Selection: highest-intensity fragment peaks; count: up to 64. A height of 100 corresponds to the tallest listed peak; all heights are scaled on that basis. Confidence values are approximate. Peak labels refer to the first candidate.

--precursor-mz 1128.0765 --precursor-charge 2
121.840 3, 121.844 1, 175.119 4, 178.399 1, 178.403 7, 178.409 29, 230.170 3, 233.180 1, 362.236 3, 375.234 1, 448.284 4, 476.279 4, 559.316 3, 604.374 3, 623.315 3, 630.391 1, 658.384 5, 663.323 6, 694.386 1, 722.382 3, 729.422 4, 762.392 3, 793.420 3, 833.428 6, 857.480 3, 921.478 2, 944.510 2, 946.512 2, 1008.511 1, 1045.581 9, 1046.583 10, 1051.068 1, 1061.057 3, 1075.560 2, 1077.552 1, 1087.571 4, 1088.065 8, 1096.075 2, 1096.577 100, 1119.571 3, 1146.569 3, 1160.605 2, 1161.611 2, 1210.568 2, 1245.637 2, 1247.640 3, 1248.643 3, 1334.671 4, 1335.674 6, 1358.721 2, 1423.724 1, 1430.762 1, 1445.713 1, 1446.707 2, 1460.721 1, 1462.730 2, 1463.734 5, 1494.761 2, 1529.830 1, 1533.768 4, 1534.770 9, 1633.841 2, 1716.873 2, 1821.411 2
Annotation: 175.119 y(1); 375.234 y(3); 663.323 y(5); 762.392 y(6); 833.428 y(7); 946.512 y(8); 1045.581 y(9); 1160.605 y(10); 1247.640 y(11); 1334.671 y(12); 1462.730 y(13); 1533.768 y(14); 362.236 b(1); 476.279 b(2); 623.315 b(3); 722.382 b(4); 793.420 b(5); 921.478 b(6); 1008.511 b(7); 1210.568 b(9); 1445.713 y(13)-NH3; 559.316 b(3)-CH4SO; 658.384 b(4)-CH4SO; 729.422 b(5)-CH4SO; 857.480 b(6)-CH4SO; 944.510 b(7)-CH4SO; 1146.569 b(9)-CH4SO; 1245.637 b(10)-CH4SO; 1358.721 b(11)-CH4SO; 448.284 a(2); 694.386 a(4); 1096.075 precursor-CH4SO++; 1119.571 precursor-NH3++; 1046.583 y(9) M+1; 1161.611 y(10) M+1; 1248.643 y(11) M+1; 1335.674 y(12) M+1; 1446.707 y(13)-NH3 M+1
Possible sequences:
* [TMTpro]-GNM[Oxidation]VAQSSDVIAVC[Carbamidomethyl]QSLR, very strong, 99%
PTMs: a TMTpro tag on the N-terminus, oxidation on M3 and carbamidomethylation on C14
Calculated mass: 2254.1370 Da
Matched intensity: 39%
Backbone bonds with an ion: 15 of 17
Protein's organism: Homo sapiens
Measured neutral mass: 2254.138 Da
Residues whose order the peaks leave open: C14-Q15, S16-L17

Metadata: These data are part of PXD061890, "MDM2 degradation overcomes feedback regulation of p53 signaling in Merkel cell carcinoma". Derived from Homo sapiens. Protease: trypsin. Mass spectrometer: Orbitrap Fusion Lumos. Fragmentation method: HCD.